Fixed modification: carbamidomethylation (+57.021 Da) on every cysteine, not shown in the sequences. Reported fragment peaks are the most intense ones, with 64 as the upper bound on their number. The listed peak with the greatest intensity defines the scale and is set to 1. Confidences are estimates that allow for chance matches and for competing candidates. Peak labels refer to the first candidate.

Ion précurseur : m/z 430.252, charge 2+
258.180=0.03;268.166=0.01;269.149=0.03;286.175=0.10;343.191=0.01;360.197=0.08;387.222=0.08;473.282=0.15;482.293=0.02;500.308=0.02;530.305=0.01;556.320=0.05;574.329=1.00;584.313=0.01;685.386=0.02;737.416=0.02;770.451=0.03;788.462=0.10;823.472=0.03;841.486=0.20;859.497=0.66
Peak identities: 360.197 (y3 +GQR), 473.282 (y4 +L), 574.329 (y5 +T), 788.462 (y6 +K(+86.04)), 286.175 (b2 +AK(+86.04)), 387.222 (b3 +T), 500.308 (b4 +L), 685.386 (b6 +GQ), 556.320 (y5-H2O), 770.451 (y6-H2O), 268.166 (b2-H2O), 269.149 (b2-NH3), 482.293 (b4-H2O), 258.180 (a2), 859.497 (parent)
Candidate: AK(+86.04)TLGQR
Assignment confidence: 90%
Modifications: hydroxyisobutyrylation on K2
Calculated mass: 858.4923 Da
Intensity explained: 90%
Cleavages seen: 5 of 6
Source protein: Trifunctional enzyme subunit beta, mitochondrial (Hadhb, Q99JY0)
Protein positions: 190-196
Residues the ladder does not order: G5-Q6

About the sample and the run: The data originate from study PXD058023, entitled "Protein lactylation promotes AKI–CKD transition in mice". The sample derives from Mus musculus. Recorded for this sample: material: kidney. Digestion: trypsin. Instrument = timsTOF Pro. Where isotope peaks gave a fragment's charge, it was converted to its singly charged m/z.